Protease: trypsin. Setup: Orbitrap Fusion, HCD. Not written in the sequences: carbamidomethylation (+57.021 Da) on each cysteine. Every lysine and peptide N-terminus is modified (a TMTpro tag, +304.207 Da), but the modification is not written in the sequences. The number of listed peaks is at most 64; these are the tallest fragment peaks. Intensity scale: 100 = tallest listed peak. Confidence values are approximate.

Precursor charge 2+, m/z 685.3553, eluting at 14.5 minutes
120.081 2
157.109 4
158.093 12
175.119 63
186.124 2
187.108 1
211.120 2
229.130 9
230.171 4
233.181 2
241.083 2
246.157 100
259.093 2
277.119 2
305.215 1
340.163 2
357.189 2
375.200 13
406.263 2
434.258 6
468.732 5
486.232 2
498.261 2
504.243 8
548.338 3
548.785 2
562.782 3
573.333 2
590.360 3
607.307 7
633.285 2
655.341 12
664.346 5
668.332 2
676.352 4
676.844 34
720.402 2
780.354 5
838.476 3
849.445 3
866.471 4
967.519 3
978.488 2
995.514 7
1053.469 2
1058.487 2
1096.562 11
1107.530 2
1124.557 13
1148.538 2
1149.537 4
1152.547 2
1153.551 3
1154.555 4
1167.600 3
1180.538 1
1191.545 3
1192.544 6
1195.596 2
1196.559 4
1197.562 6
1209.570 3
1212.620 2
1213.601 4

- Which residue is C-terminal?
  It is arginine (R).

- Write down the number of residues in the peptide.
  It has 8 residues.

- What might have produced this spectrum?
  ERFEEEAR, very strong, 99%

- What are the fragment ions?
  - immonium F, 120.081
- y1-H2O, 157.109
- y1-NH3, 158.093
- y1, 175.119
- y2-NH3, 229.130
- int. EE-H2O, 241.083
- y2, 246.157
- int. EE, 259.093
- int. FE, 277.119
- whole tag, 305.215
- y3-H2O, 357.189
- y3, 375.200
- a1, 406.263
- b1, 434.258
- y7++, 468.732
- y4-H2O, 486.232
- b5++, 498.261
- y4, 504.243
- b6++, 562.782
- b2-NH3, 573.333
- b2, 590.360
- y5, 633.285
- prec-H2O++, 676.352
- prec-NH3++, 676.844
- b3-NH3, 720.402
- y6, 780.354
- a4, 838.476
- b4-NH3, 849.445
- b4, 866.471
- a5, 967.519
- b5-NH3, 978.488
- b5, 995.514
- a6, 1096.562
- b6-NH3, 1107.530
- b6, 1124.557
- a7, 1167.600
- b7, 1195.596

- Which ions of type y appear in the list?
  y1, y2, y3, y4, y5, y6 and y7.

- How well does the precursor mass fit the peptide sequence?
  Error in ppm: +0.2 (calculated m/z 685.3552).